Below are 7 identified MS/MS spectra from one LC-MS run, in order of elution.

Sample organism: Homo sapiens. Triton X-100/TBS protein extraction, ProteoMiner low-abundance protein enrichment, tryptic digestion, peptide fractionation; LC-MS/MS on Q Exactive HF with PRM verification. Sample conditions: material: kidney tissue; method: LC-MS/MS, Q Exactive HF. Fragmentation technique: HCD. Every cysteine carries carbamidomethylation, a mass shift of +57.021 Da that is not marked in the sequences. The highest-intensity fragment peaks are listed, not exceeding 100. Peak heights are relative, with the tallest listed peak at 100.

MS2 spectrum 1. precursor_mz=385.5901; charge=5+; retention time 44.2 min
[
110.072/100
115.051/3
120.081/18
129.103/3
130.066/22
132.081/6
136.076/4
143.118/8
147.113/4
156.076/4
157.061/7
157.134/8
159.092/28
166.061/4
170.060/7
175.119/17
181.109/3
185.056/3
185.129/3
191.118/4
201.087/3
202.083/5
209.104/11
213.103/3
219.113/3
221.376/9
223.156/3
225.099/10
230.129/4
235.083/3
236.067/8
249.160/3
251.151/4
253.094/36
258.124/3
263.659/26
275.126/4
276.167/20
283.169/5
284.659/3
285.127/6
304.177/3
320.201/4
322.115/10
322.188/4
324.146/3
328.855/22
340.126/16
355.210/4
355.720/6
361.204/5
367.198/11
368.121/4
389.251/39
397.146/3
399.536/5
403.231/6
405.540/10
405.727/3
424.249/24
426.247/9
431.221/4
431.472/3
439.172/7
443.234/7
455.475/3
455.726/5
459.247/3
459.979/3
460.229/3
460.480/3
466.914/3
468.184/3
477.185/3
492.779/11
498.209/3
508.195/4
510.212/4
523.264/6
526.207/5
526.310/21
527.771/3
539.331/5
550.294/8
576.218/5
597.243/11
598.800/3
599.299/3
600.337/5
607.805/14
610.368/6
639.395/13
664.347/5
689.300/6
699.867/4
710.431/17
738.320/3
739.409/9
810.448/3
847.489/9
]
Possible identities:
  SDHWALDDHHALHLTR [firm, 99%]
Molecular formula: C84H122N28O25 | Monoisotopic mass: 1922.9136 Da | Observed mass: 1922.914 Da | Residues the ladder does not order: S1-H3
Annotation: y1 175.119; y2 276.167; y3 389.251; y4 526.310; y4(2+) 263.659; y5 639.395; y5(2+) 320.201; y6 710.431; y6(2+) 355.720; y7 847.489; y7(2+) 424.249; y7(3+) 283.169; y8(2+) 492.779; y8(3+) 328.855; y9(2+) 550.294; y9(3+) 367.198; y10(2+) 607.805; y10(3+) 405.540; y11(2+) 664.347; y11(3+) 443.234; y12(2+) 699.867; y12(3+) 466.914; b3 340.126; b4 526.207; b5 597.243; y10-18(2+) 598.800; y10-17(2+) 599.299; b2-18 185.056; b3-18 322.115; b4-18 508.195; a4 498.209; int(AL-28) 157.134; int(HA-28) 181.109; int(AL) 185.129; int(HA) 209.104; int(LH-28) 223.156; int(DH-28) 225.099; int(WA-28) 230.129; int(LH) 251.151; int(DH) 253.094; int(WA) 258.124; int(HH) 275.126; int(HAL) 322.188; int(HW) 324.146; int(DDH) 368.121; int(DHW) 439.172; int(HHAL) 459.247; int(DHWA) 510.212; Imm-H 110.072; Imm-W 159.092

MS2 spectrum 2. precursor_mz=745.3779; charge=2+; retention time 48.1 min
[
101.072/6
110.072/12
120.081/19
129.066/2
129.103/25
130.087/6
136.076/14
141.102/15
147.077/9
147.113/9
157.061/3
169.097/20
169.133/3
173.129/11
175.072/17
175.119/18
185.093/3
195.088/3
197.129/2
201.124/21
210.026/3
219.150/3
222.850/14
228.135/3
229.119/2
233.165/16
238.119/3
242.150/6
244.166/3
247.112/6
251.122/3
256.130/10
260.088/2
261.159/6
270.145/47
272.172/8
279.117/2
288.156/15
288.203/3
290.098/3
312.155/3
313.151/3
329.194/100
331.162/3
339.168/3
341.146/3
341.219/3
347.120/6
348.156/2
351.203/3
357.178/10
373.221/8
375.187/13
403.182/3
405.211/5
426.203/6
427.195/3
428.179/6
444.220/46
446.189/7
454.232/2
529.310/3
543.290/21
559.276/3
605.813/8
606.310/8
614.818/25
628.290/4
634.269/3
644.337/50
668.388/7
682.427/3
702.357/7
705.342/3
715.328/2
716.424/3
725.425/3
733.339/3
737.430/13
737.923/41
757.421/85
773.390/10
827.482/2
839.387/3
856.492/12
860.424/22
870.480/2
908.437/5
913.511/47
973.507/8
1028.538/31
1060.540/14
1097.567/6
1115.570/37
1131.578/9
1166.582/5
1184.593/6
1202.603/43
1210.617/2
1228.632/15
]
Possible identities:
  SSLSSDGVLTVN[+0.9840]GPR [firm, 99%]
Molecular formula: C61H104N18O25 | Monoisotopic mass: 1488.7420 Da | Observed mass: 1488.741 Da | Residues the ladder does not order: none
Annotation: y1 175.119; y2 272.172; y3 329.194; y4 444.220; y5 543.290; y6 644.337; y7 757.421; y8 856.492; y9 913.511; y10 1028.538; y11 1115.570; y12 1202.603; b2 175.072; b3 288.156; b4 375.187; b7 634.269; b8 733.339; y4-17 427.195; y11-18 1097.567; y12-18 1184.593; b2-18 157.061; b3-18 270.145; b4-18 357.178; b8-18 715.328; a2 147.077; a8 705.342; int(SL-28) 173.129; int(SL) 201.124; int(SDG) 260.088; int(SSD) 290.098; int(SSDG) 347.120; int(LSSD) 403.182

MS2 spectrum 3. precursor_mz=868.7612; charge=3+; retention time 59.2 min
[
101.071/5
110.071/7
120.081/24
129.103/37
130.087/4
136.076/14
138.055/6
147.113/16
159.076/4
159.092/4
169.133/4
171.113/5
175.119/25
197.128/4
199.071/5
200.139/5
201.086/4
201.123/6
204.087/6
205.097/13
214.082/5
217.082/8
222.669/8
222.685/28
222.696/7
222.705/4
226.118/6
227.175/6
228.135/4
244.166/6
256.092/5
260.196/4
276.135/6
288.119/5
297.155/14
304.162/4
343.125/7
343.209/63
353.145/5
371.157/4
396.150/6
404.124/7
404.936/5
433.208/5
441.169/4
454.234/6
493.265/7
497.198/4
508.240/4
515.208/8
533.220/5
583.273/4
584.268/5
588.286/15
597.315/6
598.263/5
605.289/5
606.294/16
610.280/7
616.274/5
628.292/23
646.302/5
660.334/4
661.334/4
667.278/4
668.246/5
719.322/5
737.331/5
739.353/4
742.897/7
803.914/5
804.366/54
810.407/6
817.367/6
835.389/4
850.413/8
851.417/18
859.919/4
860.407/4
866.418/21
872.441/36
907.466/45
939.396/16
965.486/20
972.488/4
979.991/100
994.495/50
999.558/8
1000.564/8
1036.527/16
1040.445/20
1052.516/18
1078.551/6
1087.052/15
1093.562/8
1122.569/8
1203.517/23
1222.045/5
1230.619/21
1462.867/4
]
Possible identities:
  GSSEATLPAQMSTLHVSPPPSADPAR [good, 90%]
Molecular formula: C110H178N32O39S | Monoisotopic mass: 2603.2650 Da | Observed mass: 2603.262 Da | Residues the ladder does not order: G1-E4, P8-L14, P19-D23, P24-A25
Annotation: y1 175.119; y3 343.209; y8 810.407; y9 907.466; y9(2+) 454.234; y10 994.495; y11 1093.562; y12 1230.619; y19(2+) 979.991; y20(2+) 1036.527; y21(2+) 1087.052; y22(2+) 1122.569; b6 533.220; b7 646.302; y21-17(2+) 1078.551; b3-18 214.082; b4-18 343.125; b6-18 515.208; b7-18 628.292; int(SEA) 288.119; int(PAQ) 297.155; int(PSAD) 371.157; int(MSTL) 433.208; int(PAQMST) 616.274; Imm-Q 101.071; Imm-H 110.071

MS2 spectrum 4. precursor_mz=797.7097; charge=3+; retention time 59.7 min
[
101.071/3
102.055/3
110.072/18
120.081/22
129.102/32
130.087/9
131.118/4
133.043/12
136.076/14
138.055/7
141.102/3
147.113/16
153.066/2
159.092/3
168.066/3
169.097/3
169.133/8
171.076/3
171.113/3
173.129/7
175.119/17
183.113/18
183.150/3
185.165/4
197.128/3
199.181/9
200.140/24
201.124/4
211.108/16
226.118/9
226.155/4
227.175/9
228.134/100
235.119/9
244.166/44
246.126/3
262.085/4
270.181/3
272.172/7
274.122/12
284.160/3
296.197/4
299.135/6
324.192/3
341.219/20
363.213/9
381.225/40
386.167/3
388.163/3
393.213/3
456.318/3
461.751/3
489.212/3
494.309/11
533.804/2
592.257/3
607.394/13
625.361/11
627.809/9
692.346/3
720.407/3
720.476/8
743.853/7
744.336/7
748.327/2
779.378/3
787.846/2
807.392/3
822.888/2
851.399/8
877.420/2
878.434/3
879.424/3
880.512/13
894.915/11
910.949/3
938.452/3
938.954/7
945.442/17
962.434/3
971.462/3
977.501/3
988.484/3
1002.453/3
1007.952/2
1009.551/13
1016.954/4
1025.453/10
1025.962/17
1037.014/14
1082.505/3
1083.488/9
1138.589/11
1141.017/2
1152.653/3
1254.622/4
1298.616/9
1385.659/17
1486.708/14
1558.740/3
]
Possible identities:
  LNICTSGSATSCEECLLIHPK at M+1 [good, 90%]
Molecular formula: C98H164N28O35S3 | Monoisotopic mass: 2389.1076 Da | Observed mass: 2390.107 Da (M+1 peak) | Residues the ladder does not order: L1-N2
Annotation: y1 147.113; y2 244.166; y3 381.225; y4 494.309; y5 607.394; y6 720.476; y7 880.512; y8 1009.551; y9 1138.589; y10 1298.616; y11 1385.659; y12 1486.708; y12(2+) 743.853; y13(2+) 779.378; y14(2+) 822.888; y15(2+) 851.399; y16(2+) 894.915; y17(2+) 945.442; y18(2+) 1025.453; b2 228.134; b3 341.219; y1-18 129.102; y1-17 130.087; y2-18 226.155; y3-18 363.213; y18-17(2+) 1016.954; b2-17 211.108; b3-17 324.192; a2 200.140; int(LL-28) 199.181; int(LL) 227.175; int(HP) 235.119; int(IC-28) 246.126; int(CT) 262.085; int(IC) 274.122; int(NIC) 388.163; int(NICT) 489.212; Imm-E 102.055; Imm-H 110.072; Imm-C(cam) 133.043; y18(2+) 13C 1025.962

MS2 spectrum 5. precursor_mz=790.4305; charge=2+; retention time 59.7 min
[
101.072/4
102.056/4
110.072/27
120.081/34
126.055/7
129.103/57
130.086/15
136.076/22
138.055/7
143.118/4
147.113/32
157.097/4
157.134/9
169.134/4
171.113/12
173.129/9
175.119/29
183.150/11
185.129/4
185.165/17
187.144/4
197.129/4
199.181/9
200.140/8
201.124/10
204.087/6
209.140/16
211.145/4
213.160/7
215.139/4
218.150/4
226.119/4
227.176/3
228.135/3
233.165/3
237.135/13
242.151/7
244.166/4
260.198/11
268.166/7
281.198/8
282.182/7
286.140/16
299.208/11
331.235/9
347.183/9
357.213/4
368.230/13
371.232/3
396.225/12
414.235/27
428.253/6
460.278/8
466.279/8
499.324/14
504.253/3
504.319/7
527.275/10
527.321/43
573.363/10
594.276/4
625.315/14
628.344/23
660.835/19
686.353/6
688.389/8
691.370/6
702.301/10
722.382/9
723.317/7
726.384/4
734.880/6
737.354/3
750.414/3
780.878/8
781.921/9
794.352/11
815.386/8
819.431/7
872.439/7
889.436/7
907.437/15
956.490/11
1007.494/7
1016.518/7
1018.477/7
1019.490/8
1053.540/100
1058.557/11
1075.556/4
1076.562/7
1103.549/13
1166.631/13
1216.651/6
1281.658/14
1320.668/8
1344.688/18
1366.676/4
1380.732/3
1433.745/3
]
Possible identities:
  KAVDIPHMDIEALK [firm, 99%]
Molecular formula: C70H118N18O21S | Monoisotopic mass: 1578.8440 Da | Observed mass: 1578.846 Da | Residues the ladder does not order: none
Annotation: y1 147.113; y2 260.198; y3 331.235; y4 460.278; y5 573.363; y6 688.389; y7 819.431; y8 956.490; y9 1053.540; y9(2+) 527.275; y10 1166.631; y11 1281.658; y12 1380.732; y13(2+) 726.384; b2 200.140; b3 299.208; b4 414.235; b5 527.321; b9 1007.494; b9(2+) 504.253; b11(2+) 625.315; b12 1320.668; b12(2+) 660.835; b13 1433.745; y1-18 129.103; y1-17 130.086; b3-18 281.198; b3-17 282.182; b4-18 396.225; b10-17 1103.549; a5 499.324; p-17(2+) 781.921; int(AV-28) 143.118; int(AL-28) 157.134; int(AV) 171.113; int(IP-28) 183.150; int(AL) 185.129; int(IP) 211.145; int(AVD) 286.140; int(PHMDI) 594.276; int(PHMDIE) 723.317; Imm-E 102.056; Imm-H 110.072

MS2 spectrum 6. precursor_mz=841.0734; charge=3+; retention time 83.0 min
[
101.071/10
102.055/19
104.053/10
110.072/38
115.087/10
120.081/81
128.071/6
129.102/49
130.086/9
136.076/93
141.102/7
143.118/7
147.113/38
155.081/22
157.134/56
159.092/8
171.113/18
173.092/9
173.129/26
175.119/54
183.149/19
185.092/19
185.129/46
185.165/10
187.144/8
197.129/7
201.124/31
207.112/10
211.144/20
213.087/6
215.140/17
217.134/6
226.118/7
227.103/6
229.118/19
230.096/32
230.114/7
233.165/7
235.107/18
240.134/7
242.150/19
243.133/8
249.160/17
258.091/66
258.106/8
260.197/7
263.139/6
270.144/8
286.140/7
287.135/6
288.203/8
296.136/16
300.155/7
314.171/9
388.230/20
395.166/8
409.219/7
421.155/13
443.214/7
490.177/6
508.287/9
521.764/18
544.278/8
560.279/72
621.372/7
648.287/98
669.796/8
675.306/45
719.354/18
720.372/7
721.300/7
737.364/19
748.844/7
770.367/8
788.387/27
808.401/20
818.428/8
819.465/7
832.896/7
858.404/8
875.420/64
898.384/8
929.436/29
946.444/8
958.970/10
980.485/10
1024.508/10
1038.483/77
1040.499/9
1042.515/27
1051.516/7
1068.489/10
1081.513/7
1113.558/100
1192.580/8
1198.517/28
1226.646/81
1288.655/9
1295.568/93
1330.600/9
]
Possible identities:
  ALEEYLVSHAIPCYSLDGDNVR [firm, 99%]
Molecular formula: C110H169N29O37S | Monoisotopic mass: 2520.1955 Da | Observed mass: 2520.198 Da | Residues the ladder does not order: A1-L2, Y5-L6, S8-H9, G18-D19, N20-V21
Annotation: y1 175.119; y3 388.230; y5 560.279; y6 675.306; y7 788.387; y8 875.420; y9 1038.483; y10 1198.517; y11 1295.568; y11(2+) 648.287; b2 185.129; b3 314.171; b4 443.214; b6 719.354; b7 818.428; b9 1042.515; b9(2+) 521.764; b10 1113.558; b11 1226.646; b9-18 1024.508; a2 157.134; int(SL-28) 173.129; int(IP-28) 183.149; int(SL) 201.124; int(IP) 211.144; int(LE-28) 215.140; int(LD) 229.118; int(PC-28) 230.096; int(LE) 243.133; int(PC) 258.091; int(LDG) 286.140; int(SHA) 296.136; int(SHAI) 409.219; int(PCY) 421.155; Imm-E 102.055; Imm-H 110.072; Imm-Y 136.076

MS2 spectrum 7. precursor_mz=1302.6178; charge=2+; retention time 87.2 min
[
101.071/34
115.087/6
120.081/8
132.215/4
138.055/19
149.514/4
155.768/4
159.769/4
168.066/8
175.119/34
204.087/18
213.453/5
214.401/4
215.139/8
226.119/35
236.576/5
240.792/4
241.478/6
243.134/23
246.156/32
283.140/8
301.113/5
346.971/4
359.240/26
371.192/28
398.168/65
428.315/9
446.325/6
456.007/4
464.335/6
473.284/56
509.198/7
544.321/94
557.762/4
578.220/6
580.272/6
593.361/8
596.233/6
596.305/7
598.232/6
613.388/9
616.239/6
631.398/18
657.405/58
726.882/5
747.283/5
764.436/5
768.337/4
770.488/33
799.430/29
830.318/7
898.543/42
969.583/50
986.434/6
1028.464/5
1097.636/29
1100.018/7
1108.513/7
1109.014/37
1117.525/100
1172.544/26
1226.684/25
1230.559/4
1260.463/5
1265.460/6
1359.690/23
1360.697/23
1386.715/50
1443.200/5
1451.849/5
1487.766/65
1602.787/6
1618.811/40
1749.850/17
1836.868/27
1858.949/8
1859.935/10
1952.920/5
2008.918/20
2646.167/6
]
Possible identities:
  LEQPQGDSMMTCEQAQLLANLAR [firm, 99%]
Molecular formula: C106H178N32O38S3 | Monoisotopic mass: 2603.2142 Da | Observed mass: 2603.221 Da | Residues the ladder does not order: L1-E2, P4-Q5, G6-D7
Annotation: y1 175.119; y2 246.156; y3 359.240; y4 473.284; y5 544.321; y6 657.405; y7 770.488; y8 898.543; y9 969.583; y10 1097.636; y11 1226.684; y12 1386.715; y13 1487.766; y14 1618.811; y15 1749.850; y16 1836.868; y18 2008.918; y20(2+) 1117.525; b2 243.134; b3 371.192; b5 596.305; b9 986.434; y20-18(2+) 1108.513; y20-17(2+) 1109.014; y21-18(2+) 1172.544; a2 215.139; int(QP) 226.119; int(PQG) 283.140; int(QGD) 301.113; int(PQGD) 398.168; int(PQGDSM) 616.239; Imm-Q 101.071